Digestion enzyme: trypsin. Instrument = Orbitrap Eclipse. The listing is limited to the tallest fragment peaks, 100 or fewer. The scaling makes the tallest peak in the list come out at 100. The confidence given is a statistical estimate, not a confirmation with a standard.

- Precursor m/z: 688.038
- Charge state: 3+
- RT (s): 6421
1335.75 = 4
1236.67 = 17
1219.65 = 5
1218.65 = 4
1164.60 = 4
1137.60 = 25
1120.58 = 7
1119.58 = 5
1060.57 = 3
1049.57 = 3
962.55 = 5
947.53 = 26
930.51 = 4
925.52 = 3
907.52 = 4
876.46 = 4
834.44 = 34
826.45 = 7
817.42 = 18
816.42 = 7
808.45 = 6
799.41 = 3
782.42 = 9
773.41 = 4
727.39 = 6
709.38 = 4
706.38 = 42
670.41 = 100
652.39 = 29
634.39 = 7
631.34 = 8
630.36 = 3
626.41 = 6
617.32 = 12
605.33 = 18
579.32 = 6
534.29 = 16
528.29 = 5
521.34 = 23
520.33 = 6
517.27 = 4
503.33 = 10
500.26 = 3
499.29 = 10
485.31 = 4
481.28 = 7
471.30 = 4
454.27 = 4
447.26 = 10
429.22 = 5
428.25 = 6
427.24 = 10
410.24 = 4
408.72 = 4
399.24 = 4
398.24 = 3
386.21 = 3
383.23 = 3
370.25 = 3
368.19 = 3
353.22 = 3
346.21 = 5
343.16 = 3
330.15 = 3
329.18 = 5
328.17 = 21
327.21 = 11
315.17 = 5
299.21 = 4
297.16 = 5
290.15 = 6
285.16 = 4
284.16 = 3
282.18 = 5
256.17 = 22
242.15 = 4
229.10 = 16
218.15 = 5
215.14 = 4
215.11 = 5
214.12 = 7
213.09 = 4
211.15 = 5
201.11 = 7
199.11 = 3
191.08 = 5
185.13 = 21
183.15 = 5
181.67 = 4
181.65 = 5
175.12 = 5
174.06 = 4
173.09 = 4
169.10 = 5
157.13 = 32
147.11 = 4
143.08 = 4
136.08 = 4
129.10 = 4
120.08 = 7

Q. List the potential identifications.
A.
#1 ALAAATPMVVW[Trp->Kynurenin]LQTASTQAK - probable

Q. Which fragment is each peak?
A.
- 129.10: y1-H2O
- 143.08: internal AA
- 147.11: y1
- 157.13: a2
- 173.09: internal AT
- 185.13: b2
- 199.11: internal TP
- 201.11: internal PM-CO
- 214.12: internal AAA
- 218.15: y2
- 229.10: internal PM
- 242.15: internal LQ
- 256.17: b3
- 290.15: internal VW[Trp->Kynurenin]
- 299.21: a4
- 315.17: internal AAAT
- 327.21: b4
- 328.17: internal PMV
- 329.18: y3-NH3
- 330.15: internal TPM
- 346.21: y3
- 370.25: a5
- 398.24: b5
- 408.72: y8-H2O++
- 427.24: internal PMVV
- 429.22: internal TPMV
- 447.26: y4
- 471.30: a6
- 481.28: b6-H2O
- 499.29: b6
- 517.27: y5-NH3
- 534.29: y5
- 605.33: y6
- 617.32: internal PMVVW[Trp->Kynurenin]
- 706.38: y7
- 709.38: b8-H2O
- 727.39: b8
- 773.41: y14-H2O++
- 782.42: y14++
- 808.45: b9-H2O
- 816.42: y8-H2O
- 817.42: y8-NH3
- 826.45: b9
- 834.44: y8
- 907.52: b10-H2O
- 925.52: b10
- 930.51: y9-NH3
- 947.53: y9
- 1119.58: y10-H2O
- 1120.58: y10-NH3
- 1137.60: y10
- 1218.65: y11-H2O
- 1219.65: y11-NH3
- 1236.67: y11
- 1335.75: y12

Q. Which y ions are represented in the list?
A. y1, y2, y3, y4, y5, y6, y7, y8, y9, y10, y11, y12 and y14.